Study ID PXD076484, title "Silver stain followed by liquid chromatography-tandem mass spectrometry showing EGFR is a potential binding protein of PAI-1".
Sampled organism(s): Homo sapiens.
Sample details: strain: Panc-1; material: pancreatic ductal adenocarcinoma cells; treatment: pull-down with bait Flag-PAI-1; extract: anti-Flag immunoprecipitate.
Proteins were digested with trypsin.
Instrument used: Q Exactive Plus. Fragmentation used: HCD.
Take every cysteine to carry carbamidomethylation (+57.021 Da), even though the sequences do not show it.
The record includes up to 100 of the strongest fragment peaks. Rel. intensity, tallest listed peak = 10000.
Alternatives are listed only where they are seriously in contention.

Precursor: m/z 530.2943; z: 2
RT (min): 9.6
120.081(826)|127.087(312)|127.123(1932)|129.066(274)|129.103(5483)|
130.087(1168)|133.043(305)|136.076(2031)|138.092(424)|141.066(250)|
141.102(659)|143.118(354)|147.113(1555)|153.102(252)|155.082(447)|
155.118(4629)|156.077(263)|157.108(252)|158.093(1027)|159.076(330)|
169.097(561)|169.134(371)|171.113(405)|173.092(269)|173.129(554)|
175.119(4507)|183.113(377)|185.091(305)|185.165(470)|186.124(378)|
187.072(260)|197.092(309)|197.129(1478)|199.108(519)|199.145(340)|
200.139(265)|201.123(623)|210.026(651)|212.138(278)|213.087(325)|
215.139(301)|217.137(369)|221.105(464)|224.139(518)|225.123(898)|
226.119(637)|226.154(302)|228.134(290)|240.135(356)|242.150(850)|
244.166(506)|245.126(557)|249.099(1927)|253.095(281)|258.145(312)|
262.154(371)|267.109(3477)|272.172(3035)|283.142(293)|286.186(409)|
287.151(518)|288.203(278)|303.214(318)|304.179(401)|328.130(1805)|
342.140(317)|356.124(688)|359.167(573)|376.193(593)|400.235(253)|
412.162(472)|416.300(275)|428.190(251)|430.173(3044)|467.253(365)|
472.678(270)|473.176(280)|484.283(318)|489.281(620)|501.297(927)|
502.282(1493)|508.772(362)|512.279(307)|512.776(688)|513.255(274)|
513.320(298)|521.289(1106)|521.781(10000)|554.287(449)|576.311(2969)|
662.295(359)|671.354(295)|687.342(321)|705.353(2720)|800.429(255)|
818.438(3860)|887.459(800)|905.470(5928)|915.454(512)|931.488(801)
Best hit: [Delta:H(2)C(2)]-KSLESINSR
P(correct): 90%
Lower-ranked matches: none
Modifications: an acetaldehyde adduct on the N-terminus
Theoretical neutral mass: 1058.5720 Da
Backbone bonds with an ion: 8 of 8
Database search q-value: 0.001
From protein: Large ribosomal subunit protein eL30 (RPL30, P62888)
Peaks accounted for: 175.119 = y1, 262.154 = y2, 376.193 = y3, 489.281 = y4, 576.311 = y5, 705.353 = y6, 818.438 = y7, 905.470 = y8, 155.118 = b1, 242.150 = b2, 157.108 = y1-18, 158.093 = y1-17, 245.126 = y2-17, 359.167 = y3-17, 687.342 = y6-18, 800.429 = y7-18, 887.459 = y8-18, 224.139 = b2-18, 225.123 = b2-17, 467.253 = b4-17, 554.287 = b5-17, 127.123 = a1, 521.289 = precursor-18^2, 521.781 = precursor-17^2, 173.129 = internal-SL-28, 183.113 = internal-SL-18, 200.139 = internal-IN-28, 201.123 = internal-SL, 228.134 = internal-IN